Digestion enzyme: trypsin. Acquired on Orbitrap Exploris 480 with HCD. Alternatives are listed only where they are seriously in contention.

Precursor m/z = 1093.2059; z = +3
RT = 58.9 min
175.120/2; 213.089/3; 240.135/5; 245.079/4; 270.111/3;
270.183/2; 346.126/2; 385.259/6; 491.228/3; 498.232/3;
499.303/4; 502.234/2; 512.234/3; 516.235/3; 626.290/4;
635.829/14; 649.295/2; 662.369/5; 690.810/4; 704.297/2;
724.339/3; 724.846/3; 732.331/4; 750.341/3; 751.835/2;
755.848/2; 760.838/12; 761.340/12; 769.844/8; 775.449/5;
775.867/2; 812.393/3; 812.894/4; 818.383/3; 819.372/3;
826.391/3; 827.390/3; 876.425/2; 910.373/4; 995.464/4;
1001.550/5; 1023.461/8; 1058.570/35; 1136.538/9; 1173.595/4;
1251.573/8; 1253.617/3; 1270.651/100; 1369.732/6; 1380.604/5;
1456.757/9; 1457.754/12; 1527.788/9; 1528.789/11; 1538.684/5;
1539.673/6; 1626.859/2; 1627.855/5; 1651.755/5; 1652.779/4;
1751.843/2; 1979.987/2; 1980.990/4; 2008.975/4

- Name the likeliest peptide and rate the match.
  1) FRNC(+57.02)ATC(+57.02)IIDETGLVASVPDGPELYNPIR - high, 99%

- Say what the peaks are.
  y1 at 175.120 | y3 at 385.259 | y4 at 499.303 | y5 at 662.369 | y6 at 775.449 | y8 at 1001.550 | y9 at 1058.570 | y10 at 1173.595 | y11 at 1270.651 | y11²⁺ at 635.829 | y12 at 1369.732 | y13 at 1456.757 | y14 at 1527.788 | y15 at 1626.859 | b5 at 649.295 | b6 at 750.341 | b7 at 910.373 | b8 at 1023.461 | b8²⁺ at 512.234 | b9 at 1136.538 | b10 at 1251.573 | b10²⁺ at 626.290 | b11 at 1380.604 | b11²⁺ at 690.810 | b13 at 1538.684 | b13²⁺ at 769.844 | b14 at 1651.755 | b14²⁺ at 826.391 | y11-NH3 at 1253.617 | b6-H2O at 732.331 | b13-H2O²⁺ at 760.838 | b13-NH3²⁺ at 761.340 | a8 at 995.464 | internal PD at 213.089 | internal DE at 245.079 | internal PDG at 270.111 | internal GLV at 270.183 | internal DET at 346.126 | internal C(+57.02)IID at 502.234 | y13 isotope at 1457.754 | y14 isotope at 1528.789

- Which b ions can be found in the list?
  b5, b6, b7, b8, b9, b10, b11, b13 and b14.

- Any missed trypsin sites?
  Yes: after R2 (1 in all).

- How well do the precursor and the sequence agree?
  Theoretical m/z = 1093.2042, thus error = +1.6 ppm.

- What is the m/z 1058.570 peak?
  m/z 1058.570 represents y9, namely the last 9 residues (GPELYNPIR), charge 1+.